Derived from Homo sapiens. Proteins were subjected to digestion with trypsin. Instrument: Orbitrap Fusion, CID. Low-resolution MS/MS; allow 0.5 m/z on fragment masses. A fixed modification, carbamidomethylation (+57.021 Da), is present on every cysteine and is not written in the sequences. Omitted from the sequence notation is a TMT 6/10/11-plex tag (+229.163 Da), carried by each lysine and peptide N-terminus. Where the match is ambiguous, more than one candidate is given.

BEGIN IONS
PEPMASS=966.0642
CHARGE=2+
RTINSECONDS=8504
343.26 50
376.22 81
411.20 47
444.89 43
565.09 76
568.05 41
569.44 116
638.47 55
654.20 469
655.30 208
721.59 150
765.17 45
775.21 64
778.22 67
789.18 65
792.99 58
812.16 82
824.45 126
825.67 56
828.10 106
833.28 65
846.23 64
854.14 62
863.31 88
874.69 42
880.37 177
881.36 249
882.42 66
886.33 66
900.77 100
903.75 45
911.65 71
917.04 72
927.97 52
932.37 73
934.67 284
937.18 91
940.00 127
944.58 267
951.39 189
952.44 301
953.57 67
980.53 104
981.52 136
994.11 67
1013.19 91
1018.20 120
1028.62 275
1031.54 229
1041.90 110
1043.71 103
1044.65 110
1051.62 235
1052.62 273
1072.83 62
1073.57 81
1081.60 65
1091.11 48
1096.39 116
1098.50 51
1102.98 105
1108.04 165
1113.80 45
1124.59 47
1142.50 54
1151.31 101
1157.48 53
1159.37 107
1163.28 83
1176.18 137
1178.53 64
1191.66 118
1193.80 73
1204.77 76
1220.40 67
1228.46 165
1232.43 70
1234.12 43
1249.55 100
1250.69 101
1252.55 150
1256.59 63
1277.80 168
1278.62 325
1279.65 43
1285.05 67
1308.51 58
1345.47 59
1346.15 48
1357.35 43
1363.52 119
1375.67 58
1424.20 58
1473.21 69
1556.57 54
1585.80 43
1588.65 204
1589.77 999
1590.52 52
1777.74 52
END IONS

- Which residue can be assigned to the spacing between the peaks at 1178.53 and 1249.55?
  The interval measures 71.02 and matches alanine (A), residue mass 71.04.

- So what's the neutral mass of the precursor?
  Subtract 1.00728 from the m/z and multiply the result by 2: 1930.114 Da.

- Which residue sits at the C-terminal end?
  Arginine (R).

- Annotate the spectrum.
  654.20  y6+
952.44  a8+
881.36  b7+
1051.62  b9+
655.30  y6+ M+1
1588.65  y16+
951.39  y9+
880.37  y8+
1277.80  b11+
824.45  b6+
569.44  b3+
980.53  b8+
1249.55  y13+
863.31  b7-H2O+ or y8-NH3+
882.42  b7+ M+1
1178.53  y12+
343.26  b1+

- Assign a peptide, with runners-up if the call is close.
    LPELAAGVAPEPPLATR, probability 99%

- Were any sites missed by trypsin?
  The peptide contains none.